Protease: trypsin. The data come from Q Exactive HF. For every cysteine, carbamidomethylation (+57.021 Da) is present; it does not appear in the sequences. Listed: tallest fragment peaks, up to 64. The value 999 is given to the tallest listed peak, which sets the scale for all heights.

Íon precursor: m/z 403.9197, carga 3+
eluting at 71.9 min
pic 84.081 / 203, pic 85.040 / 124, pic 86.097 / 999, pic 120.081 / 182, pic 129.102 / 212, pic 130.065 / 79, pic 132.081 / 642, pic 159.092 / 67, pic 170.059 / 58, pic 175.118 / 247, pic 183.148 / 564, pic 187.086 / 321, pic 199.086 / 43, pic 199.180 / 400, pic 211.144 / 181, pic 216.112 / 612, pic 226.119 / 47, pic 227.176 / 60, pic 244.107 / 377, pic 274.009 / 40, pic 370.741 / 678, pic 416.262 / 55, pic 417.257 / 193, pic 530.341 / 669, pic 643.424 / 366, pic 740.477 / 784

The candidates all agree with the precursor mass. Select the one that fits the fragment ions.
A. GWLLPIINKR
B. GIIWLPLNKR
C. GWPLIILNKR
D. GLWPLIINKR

Candidate A. The b and y ion matches total 7 for A, 5 for B, 5 for C and 4 for D.

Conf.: 0.99
Ions assigned:
84.081  imm. K-NH3
86.097  imm. L/I
159.092  imm. W
175.118  y1
183.148  int LP-CO
199.180  int LL-CO
211.144  int LP
216.112  a2
227.176  int LL
244.107  b2
370.741  y6++
417.257  y3
530.341  y4
643.424  y5
740.477  y6